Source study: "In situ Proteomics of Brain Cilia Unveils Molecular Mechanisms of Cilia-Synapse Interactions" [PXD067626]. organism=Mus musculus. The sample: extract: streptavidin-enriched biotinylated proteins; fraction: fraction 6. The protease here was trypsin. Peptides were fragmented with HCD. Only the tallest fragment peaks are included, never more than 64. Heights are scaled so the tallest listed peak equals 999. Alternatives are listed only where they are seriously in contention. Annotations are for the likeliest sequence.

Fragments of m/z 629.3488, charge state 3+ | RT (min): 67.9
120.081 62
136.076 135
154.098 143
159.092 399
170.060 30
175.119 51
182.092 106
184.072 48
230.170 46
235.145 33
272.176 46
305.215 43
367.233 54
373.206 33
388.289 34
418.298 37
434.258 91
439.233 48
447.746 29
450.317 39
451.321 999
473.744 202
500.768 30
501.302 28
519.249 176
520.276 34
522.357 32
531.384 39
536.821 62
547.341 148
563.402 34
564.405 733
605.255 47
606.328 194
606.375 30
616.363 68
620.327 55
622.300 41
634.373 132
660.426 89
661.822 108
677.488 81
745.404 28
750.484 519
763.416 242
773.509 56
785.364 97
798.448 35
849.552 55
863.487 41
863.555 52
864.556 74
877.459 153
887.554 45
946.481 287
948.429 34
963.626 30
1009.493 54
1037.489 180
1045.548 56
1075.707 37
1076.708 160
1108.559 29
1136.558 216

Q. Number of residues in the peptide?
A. Length: 10 residues.

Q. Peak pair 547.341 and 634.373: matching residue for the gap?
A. Spacing 87.032 -> serine (S), residue mass 87.032.

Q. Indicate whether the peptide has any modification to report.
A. Yes. Present: a TMTpro tag on the N-terminus, carbamidomethylation on C6 and a TMTpro tag on K10.

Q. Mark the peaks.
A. W immonium at 159.092 | tag ion at 305.215 | y3-NH3^2 at 367.233 | b1 at 434.258 | y1 at 451.321 | b2 at 547.341 | y2 at 564.405 | a3 at 606.375 | b3-H2O at 616.363 | b3 at 634.373 | b4-H2O at 745.404 | y3 at 750.484 | b4 at 763.416 | y4 at 849.552 | b5 at 877.459 | a6 at 1009.493 | b6 at 1037.489 | a7 at 1108.559 | b7 at 1136.558

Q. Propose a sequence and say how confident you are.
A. [TMTpro]-ELSENC[Carbamidomethyl]VWLK[TMTpro]
Posterior probability: 99%

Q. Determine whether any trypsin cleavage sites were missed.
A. It has none.